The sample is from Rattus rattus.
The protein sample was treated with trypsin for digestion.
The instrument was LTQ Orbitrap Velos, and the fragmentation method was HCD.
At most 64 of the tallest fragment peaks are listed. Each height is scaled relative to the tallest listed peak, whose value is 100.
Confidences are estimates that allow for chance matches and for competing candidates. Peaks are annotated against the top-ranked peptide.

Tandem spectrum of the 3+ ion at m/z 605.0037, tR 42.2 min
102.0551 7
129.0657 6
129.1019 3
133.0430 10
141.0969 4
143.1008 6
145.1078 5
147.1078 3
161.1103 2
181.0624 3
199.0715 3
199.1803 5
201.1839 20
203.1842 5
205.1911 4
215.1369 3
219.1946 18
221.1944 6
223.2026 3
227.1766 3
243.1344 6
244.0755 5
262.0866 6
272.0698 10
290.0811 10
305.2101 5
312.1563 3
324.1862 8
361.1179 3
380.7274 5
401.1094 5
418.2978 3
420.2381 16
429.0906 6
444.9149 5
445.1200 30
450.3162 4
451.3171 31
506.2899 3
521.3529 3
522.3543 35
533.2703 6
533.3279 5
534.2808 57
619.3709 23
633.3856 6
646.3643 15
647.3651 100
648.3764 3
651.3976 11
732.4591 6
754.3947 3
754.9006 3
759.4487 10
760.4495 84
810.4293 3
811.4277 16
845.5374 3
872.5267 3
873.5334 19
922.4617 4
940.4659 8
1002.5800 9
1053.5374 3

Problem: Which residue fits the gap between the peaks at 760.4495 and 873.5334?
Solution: A gap of 113.0839 fits leucine or isoleucine (L/I), residue mass 113.0841.

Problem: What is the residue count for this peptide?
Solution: The peptide has 10 residues.

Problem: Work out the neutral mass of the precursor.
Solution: 1811.989 Da, from (m/z − 1.00728) × 3.

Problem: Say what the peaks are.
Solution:
y1	451.3171
y2	522.3543
y3	651.3976
y4	811.4277
y5	940.4659
b1	420.2381
b2	534.2808
b3	647.3651
b4	760.4495
b5	873.5334
b6	1002.5800
y3-18	633.3856
y5-18	922.4617
a2	506.2899
a3	619.3709
a4	732.4591
a5	845.5374
internal-IL-28	199.1803
internal-IE-28	215.1369
internal-IL	227.1766
internal-IE	243.1344
internal-EC[Carbamidomethyl]-28	262.0866
internal-EC[Carbamidomethyl]-18	272.0698
internal-EC[Carbamidomethyl]	290.0811
internal-C[Carbamidomethyl]EA	361.1179
imm. E	102.0551
imm. C(cam)	133.0430
whole tag	305.2101
b3 isotope	648.3764

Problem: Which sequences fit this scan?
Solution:
* [iTRAQ8plex]-DNILIEC[Carbamidomethyl]EAK[iTRAQ8plex] | firm, 99%